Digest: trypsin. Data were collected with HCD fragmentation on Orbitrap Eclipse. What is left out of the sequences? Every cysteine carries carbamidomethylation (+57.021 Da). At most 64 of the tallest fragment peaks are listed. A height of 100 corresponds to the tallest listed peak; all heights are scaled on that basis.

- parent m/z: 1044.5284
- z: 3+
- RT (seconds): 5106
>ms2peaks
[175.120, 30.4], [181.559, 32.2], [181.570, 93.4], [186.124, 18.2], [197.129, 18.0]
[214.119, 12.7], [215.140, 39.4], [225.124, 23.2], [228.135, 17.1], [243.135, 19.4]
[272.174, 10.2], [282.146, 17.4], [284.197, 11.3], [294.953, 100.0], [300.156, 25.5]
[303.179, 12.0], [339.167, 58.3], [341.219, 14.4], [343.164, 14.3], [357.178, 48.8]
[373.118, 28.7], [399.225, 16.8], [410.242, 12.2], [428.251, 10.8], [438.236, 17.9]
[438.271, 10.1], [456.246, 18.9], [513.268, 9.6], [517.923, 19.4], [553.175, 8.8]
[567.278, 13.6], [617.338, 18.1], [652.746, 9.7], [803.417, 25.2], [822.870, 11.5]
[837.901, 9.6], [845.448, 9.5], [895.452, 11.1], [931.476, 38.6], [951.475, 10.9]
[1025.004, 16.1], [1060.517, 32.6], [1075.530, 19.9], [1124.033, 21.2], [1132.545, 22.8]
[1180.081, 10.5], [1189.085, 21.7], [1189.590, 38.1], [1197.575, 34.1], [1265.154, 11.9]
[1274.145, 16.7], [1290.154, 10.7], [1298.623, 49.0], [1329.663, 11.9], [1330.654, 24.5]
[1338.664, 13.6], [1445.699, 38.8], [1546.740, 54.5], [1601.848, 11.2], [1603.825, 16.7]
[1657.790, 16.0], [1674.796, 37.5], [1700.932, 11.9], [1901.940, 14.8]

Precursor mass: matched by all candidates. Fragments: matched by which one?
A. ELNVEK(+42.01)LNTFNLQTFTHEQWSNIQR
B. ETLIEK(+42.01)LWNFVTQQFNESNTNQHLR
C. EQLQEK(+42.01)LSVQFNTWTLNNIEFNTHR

A, that is, ELNVEK(+42.01)LNTFNLQTFTHEQWSNIQR. The counts of b and y ions that match are 23 for A, 1 for B and 2 for C.

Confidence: 0.99
Fragment matches: y1 (175.120) | internal-NV-CO (186.124) | internal-NV (214.119) | a2 (215.140) | b2-H2O (225.124) | internal-LN (228.135) | b2 (243.135) | internal-EK(+42.01)-H2O (282.146) | internal-K(+42.01)L (284.197) | internal-EK(+42.01) (300.156) | y2 (303.179) | b3-H2O (339.167) | internal-NVE (343.164) | b3 (357.178) | internal-VEK(+42.01) (399.225) | a4 (428.251) | b4-H2O (438.236) | b4 (456.246) | internal-NVEK(+42.01) (513.268) | b5-H2O (567.278) | y5 (617.338) | y6 (803.417) | y13²⁺ (837.901) | y7 (931.476) | y15²⁺ (951.475) | y16²⁺ (1025.004) | y8 (1060.517) | y17²⁺ (1075.530) | y18-NH3²⁺ (1124.033) | y18²⁺ (1132.545) | y19-H2O²⁺ (1180.081) | y19²⁺ (1189.085) | y19²⁺ iso1 (1189.590) | y9 (1197.575) | y20-H2O²⁺ (1265.154) | y20²⁺ (1274.145) | y10 (1298.623) | y21-H2O²⁺ (1329.663) | y21²⁺ (1338.664) | y11 (1445.699) | y12 (1546.740) | y13-NH3 (1657.790) | y13 (1674.796) | y15 (1901.940)